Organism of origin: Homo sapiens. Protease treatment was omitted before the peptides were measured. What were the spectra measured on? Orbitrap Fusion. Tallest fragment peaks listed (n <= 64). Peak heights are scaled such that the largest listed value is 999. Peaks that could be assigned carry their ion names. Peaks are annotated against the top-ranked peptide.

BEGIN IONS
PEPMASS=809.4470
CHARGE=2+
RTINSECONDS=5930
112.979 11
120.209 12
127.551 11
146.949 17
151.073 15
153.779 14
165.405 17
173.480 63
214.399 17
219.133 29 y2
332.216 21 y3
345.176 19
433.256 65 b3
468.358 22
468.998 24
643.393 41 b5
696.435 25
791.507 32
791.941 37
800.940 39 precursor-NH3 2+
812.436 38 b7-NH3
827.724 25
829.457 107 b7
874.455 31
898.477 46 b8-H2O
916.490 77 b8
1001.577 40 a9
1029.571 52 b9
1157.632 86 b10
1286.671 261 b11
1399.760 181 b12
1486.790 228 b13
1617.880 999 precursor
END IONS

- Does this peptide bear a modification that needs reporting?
  No.

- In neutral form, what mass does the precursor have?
  Computed: 1616.879 Da. Method: (m/z − 1.00728) × 2.

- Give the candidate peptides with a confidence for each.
  1) RLYPLADSLQELSL (near certain)